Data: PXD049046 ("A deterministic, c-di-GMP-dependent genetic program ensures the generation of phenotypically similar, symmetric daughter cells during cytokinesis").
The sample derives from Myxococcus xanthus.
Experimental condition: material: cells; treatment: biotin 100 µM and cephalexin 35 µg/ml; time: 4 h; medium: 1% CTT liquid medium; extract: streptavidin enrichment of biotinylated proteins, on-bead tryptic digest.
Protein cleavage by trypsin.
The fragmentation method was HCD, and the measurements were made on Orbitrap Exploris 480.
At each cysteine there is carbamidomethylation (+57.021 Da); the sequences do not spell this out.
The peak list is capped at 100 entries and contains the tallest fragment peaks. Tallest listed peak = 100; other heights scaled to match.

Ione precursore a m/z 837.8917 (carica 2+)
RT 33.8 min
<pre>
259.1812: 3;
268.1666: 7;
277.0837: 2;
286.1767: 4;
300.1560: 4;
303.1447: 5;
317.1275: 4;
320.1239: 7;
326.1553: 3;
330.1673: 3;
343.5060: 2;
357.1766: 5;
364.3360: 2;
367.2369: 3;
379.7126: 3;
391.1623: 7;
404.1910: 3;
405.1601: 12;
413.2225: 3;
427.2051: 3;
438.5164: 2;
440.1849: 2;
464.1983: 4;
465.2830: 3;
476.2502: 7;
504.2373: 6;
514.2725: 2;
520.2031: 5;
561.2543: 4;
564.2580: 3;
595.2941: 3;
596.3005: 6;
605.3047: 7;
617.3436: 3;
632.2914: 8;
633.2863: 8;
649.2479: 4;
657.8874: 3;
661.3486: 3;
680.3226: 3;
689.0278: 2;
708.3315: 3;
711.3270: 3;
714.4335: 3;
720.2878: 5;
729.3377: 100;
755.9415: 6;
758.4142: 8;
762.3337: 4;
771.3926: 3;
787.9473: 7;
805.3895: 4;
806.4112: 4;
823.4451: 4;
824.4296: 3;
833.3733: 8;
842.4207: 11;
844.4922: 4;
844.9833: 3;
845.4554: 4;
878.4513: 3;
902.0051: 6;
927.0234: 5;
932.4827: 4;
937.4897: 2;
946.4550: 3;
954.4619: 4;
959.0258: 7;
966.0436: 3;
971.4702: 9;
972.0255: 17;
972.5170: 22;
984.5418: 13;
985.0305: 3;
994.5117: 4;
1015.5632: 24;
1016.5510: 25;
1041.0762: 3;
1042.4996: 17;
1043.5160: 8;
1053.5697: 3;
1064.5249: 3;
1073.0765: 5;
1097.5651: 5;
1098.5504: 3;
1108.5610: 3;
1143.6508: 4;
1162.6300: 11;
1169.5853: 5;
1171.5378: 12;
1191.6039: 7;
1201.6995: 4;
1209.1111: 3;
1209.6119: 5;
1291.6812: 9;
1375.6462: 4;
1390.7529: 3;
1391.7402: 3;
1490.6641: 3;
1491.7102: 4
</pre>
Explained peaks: 303.1447 -> y2 +HF; 404.1910 -> y3 +T; 632.2914 -> y5 +PM; 729.3377 -> y6 +P; 842.4207 -> y7 +L; 971.4702 -> y8 +E; 1042.4996 -> y9 +A; 1171.5378 -> y10 +E; 1375.6462 -> y12 +GF; 1490.6641 -> y13 +D; 300.1560 -> b3 +AID; 357.1766 -> b4 +G; 504.2373 -> b5 +F; 633.2863 -> b6 +E; 833.3733 -> b8 +AE; 946.4550 -> b9 +L; 1043.5160 -> b10 +P; 711.3270 -> y6-H2O; 1491.7102 -> b14-H2O; 476.2502 -> a5; 320.1239 -> DGF internal; 326.1553 -> PPM internal; 564.2580 -> PPMTH internal
Likeliest peptide: AIDGFEAELPPMTHF (99%)
Modifications: none | Elemental formula: C77H111N17O23S | Calculated mass: 1673.7759 Da | Explained intensity: 38% | Organism: Myxococcus xanthus | Observed mass: 1673.769 Da | Residues the ladder does not order: A1-I2, P11-M12, H14-F15